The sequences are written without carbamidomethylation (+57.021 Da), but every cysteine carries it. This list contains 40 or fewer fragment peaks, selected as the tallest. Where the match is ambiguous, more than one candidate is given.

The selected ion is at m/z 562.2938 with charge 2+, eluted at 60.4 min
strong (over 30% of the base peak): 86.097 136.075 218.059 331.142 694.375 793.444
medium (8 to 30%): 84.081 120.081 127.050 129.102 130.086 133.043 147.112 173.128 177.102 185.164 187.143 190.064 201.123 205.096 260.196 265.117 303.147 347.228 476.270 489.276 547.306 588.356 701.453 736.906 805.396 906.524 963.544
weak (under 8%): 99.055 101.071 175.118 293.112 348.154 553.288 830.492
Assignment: CGLVFAESIK, probability 0.99
Modifications: only the fixed ones | Formula: C50H82N12O15S | Monoisotopic mass: 1122.5743 Da | Precursor mass error: -1.1 ppm | Bond coverage: 9 of 9 | Source protein: SUMO-activating enzyme subunit (A0A7M7PYL7) | Protein positions: 316-325 | Taxon: Nasonia vitripennis | Precursor neutral mass: 1122.573 Da
Fragment matches:
  84.081 immonium K-NH3
  86.097 immonium L/I
  120.081 immonium F
  129.102 y1-H2O
  130.086 y1-NH3
  133.043 a1
  147.112 y1
  173.128 int. SI-CO
  190.064 a2
  201.123 int. SI
  218.059 b2
  260.196 y2
  303.147 a3
  331.142 b3
  347.228 y3
  348.154 int. FAE
  476.270 y4
  547.306 y5
  553.288 parent-H2O^2
  694.375 y6
  793.444 y7
  906.524 y8
  963.544 y9

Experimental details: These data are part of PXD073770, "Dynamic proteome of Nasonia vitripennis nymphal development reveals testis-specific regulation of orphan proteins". Species: Nasonia vitripennis. The proteins had been digested by trypsin. Acquisition instrument: Q Exactive HF.